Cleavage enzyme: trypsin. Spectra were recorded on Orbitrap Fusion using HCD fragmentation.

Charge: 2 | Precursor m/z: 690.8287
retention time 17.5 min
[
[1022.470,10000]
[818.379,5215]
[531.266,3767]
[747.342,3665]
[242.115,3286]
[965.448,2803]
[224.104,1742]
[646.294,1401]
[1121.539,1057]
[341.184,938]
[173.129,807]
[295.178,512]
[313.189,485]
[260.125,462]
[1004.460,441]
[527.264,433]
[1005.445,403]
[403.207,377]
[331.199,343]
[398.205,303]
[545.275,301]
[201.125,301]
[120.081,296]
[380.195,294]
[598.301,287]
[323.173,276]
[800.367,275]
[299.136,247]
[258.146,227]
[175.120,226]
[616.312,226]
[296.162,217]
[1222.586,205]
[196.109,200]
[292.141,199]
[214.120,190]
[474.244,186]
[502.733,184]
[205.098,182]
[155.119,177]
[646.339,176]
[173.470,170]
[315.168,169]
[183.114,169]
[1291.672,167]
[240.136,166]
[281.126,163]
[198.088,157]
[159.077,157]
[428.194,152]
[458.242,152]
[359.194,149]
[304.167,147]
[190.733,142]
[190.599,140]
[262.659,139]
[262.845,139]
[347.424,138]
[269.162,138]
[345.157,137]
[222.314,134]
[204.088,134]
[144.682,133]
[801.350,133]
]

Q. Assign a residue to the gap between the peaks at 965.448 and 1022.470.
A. The residue mass of glycine (G) is 57.021, which matches the gap of 57.022.

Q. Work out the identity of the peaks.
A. 120.081 = imm(F), 159.077 = b2, 173.129 = TV-28 internal, 175.120 = y1, 183.114 = TV-18 internal, 201.125 = TV internal, 205.098 = GF internal, 240.136 = TVG-18 internal, 242.115 = b3-18, 258.146 = TVG internal, 260.125 = b3, 304.167 = VGF internal, 331.199 = a4, 341.184 = b4-18, 359.194 = b4, 398.205 = b5-18, 403.207 = y3, 474.244 = y4, 502.733 = y10-18^2+, 531.266 = y5, 545.275 = b6-18, 616.312 = b7-18, 646.294 = y6, 747.342 = y7, 800.367 = y8-18, 801.350 = y8-17, 818.379 = y8, 965.448 = y9, 1004.460 = y10-18, 1005.445 = y10-17, 1022.470 = y10, 1121.539 = y11, 1222.586 = y12

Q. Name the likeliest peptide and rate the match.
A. GTTVGFATDGANNR
How sure: firm, 99%
Runners-up: n/a

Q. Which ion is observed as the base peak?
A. m/z 1022.470 represents y10, namely the last 10 residues (GFATDGANNR), charge 1+.